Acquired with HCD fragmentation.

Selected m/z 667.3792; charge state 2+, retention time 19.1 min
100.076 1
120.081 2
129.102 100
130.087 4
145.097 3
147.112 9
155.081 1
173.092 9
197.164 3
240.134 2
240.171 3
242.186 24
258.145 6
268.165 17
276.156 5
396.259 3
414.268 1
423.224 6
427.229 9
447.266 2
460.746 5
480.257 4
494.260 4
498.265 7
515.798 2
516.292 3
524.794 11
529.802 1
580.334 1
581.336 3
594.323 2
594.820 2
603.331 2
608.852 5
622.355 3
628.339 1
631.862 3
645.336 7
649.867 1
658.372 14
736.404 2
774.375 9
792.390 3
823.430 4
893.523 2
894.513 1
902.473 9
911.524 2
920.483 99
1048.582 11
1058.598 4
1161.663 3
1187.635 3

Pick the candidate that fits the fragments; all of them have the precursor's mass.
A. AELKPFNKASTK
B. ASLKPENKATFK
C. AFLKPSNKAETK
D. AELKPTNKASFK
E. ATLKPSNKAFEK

E = ATLKPSNKAFEK. Count the b and y ions that match: 4 for A, 4 for B, 4 for C, 4 for D and 21 for E.

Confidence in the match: firm
What each peak is: y1 (147.112) | y2 (276.156) | y3 (423.224) | y4 (494.260) | y5 (622.355) | y6 (736.404) | y7 (823.430) | y8 (920.483) | y8++ (460.746) | y9 (1048.582) | y9++ (524.794) | y10 (1161.663) | y10++ (581.336) | y11++ (631.862) | b2 (173.092) | b4 (414.268) | b9 (911.524) | b10 (1058.598) | b10++ (529.802) | b11 (1187.635) | b11++ (594.323) | y1-H2O (129.102) | y1-NH3 (130.087) | y2-H2O (258.145) | y8-H2O (902.473) | b2-H2O (155.081) | b3-H2O (268.165) | b4-H2O (396.259) | b9-H2O (893.523) | b9-NH3 (894.513) | b9-H2O++ (447.266) | a2 (145.097) | prec-H2O++ (658.372) | internal LK (242.186) | internal KPSN (427.229) | internal PSNKA (498.265) | internal PSNKAF (645.336) | imm(F) (120.081) | b11++ isotope (594.820)